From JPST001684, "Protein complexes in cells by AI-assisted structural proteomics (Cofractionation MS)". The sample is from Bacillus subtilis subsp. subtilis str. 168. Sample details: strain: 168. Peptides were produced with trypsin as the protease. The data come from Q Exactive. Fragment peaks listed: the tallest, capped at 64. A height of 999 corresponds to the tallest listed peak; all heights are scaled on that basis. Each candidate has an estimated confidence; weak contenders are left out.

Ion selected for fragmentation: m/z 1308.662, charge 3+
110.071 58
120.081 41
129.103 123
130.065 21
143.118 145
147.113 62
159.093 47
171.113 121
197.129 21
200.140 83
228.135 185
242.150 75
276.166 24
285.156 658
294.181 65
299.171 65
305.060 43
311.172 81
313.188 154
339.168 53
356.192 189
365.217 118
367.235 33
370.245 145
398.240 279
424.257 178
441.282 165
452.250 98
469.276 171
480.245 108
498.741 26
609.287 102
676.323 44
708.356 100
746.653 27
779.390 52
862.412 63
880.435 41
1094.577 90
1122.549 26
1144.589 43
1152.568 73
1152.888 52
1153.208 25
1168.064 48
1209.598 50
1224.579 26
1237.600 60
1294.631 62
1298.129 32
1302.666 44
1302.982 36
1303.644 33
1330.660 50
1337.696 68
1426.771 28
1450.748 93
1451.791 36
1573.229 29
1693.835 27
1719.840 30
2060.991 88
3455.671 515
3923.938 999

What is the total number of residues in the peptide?
Residue count: 35.

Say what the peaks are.
110.071 [Imm-H] | 120.081 [Imm-F] | 129.103 [y1-H2O] | 143.118 [a2] | 147.113 [y1] | 159.093 [Imm-W] | 171.113 [b2] | 200.140 [int(IN-CO)] | 228.135 [int(IN)] | 285.156 [b3] | 294.181 [y2] | 299.171 [int(NLA)] | 313.188 [int(PSK)] | 365.217 [y3] | 370.245 [a4] | 398.240 [b4] | 441.282 [a5] | 452.250 [b5-NH3] | 469.276 [b5] | 480.245 [y4] | 609.287 [y5] | 708.356 [y6] | 779.390 [y7] | 880.435 [y8] | 1094.577 [y10] | 1144.589 [b11] | 1209.598 [y11] | 1237.600 [b22++] | 1302.666 [prec-H2O+++] | 1302.982 [prec-NH3+++] | 1330.660 [b12] | 1337.696 [y12] | 1693.835 [y15] | 1719.840 [y30-NH3++] | 2060.991 [y18] | 3455.671 [y30]

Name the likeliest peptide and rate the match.
GINLAPSKYEAWFITTAHTEQDIKDTLTAVEDAFK, secure

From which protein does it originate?
Glutamate-1-semialdehyde 2,1-aminomutase 2 (gsaB, P71084), residues 391 to 425.

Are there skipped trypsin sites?
2 found, after K8 and K24.